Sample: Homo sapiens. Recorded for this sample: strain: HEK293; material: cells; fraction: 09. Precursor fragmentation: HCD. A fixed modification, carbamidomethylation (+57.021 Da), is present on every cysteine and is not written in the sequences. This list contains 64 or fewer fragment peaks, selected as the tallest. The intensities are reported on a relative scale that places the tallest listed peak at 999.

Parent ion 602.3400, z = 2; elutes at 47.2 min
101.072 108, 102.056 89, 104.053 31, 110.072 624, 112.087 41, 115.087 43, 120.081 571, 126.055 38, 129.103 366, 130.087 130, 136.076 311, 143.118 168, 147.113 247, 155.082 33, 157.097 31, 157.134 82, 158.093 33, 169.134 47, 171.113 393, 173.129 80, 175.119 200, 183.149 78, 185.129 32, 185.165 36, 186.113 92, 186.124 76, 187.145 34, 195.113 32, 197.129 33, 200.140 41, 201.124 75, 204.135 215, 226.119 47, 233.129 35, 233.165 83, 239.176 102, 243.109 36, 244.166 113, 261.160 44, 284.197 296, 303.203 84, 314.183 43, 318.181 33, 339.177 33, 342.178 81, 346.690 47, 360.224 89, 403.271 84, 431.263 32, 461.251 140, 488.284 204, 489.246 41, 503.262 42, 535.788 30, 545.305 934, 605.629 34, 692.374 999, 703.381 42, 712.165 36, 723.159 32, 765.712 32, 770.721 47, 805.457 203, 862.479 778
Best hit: [+43.0058]-GKIGLFGGAGVGK
Chance of being right: 0.90
Precursor error: -9.7 ppm | Intensity explained: 65% | Species: Homo sapiens | Observed mass: 1202.665 Da | Residues whose order the peaks leave open: G1-I3
Assignments:
ion	m/z
Imm-F	120.081
y1-H2O	129.103
y1-NH3	130.087
int IG-CO	143.118
y1	147.113
int GV	157.097
int IG	171.113
y2-H2O	186.124
y2	204.135
int LF-CO	233.165
int GGAG	243.109
int LF	261.160
int IGL	284.197
y3	303.203
int GLF	318.181
y8++	346.690
y4	360.224
y5	431.263
y6	488.284
y7	545.305
y8	692.374
y9	805.457
y10	862.479